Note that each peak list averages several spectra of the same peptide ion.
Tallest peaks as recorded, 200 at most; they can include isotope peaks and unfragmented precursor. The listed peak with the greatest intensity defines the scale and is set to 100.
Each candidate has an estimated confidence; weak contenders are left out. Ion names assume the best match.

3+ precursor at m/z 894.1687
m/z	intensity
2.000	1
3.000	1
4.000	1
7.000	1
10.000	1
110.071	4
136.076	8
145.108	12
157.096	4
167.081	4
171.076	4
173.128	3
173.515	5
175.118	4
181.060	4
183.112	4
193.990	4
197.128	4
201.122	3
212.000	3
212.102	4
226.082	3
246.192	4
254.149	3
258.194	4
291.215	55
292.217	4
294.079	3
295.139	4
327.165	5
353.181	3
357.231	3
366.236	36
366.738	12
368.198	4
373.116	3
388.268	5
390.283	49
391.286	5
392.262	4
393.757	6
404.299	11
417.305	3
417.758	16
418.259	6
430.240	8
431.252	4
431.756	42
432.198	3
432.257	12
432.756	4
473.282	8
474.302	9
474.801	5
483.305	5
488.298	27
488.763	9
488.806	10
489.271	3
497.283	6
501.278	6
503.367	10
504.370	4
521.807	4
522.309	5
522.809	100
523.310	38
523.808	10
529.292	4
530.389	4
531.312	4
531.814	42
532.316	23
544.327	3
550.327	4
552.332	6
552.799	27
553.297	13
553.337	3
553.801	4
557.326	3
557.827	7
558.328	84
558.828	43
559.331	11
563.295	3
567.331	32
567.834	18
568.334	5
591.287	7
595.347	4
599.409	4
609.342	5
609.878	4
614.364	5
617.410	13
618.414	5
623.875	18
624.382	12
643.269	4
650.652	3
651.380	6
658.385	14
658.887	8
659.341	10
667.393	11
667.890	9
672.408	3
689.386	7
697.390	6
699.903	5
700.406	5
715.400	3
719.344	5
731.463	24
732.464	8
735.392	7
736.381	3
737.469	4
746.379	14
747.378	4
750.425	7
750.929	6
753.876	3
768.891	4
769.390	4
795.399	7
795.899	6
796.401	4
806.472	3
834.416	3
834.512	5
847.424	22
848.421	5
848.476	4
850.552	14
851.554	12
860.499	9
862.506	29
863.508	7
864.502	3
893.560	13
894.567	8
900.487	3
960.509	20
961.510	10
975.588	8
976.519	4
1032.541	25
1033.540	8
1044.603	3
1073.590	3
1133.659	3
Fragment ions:
ion	m/z
tag ion	145.108
internal LS-CO	173.128
internal LS-H2O	183.112
internal LS	201.122
y1	291.215
y1 13C	292.217
b4-H2O++	357.231
b4++	366.236
b4++ 13C	366.738
y2	390.283
y2 13C	391.286
b1	417.305
b5++	431.756
b5++ 13C	432.257
b5++ 13C2	432.756
b6++	488.298
b6++ 13C	488.806
y3	503.367
y3 13C	504.370
b7-H2O++	522.809
b7-H2O++ 13C	523.310
b7-H2O++ 13C2	523.808
b2	530.389
b7++	531.814
b7++ 13C	532.316
b8-H2O++	558.328
b8-H2O++ 13C	558.828
b8-H2O++ 13C2	559.331
b8++	567.331
b8++ 13C	567.834
b8++ 13C2	568.334
b3-H2O	599.409
b9++	623.875
b9++ 13C	624.382
b10-H2O++	658.385
b10-H2O++ 13C	658.887
b10++	667.393
b10++ 13C	667.890
b4	731.463
b4 13C	732.464
a5	834.512
y6	860.499
b5	862.506
b5 13C	863.508
b5 13C2	864.502
b6	975.588
y8	1032.541
y8 13C	1033.540
b7-H2O	1044.603
b8	1133.659
Sequence: (itraq4)-K(itraq4)LSNMISALSTTIGDENNIVK(itraq4)
Reliability: 98%
Calculated monoisotopic mass: 2679.4842 Da
Backbone bonds with an ion: 14 of 20
Order not shown by the fragments: S3-N4, T11-I13, G14-D15, E16-N18

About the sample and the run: The sample material stems from Plasmodium falciparum. The fragments were produced by HCD.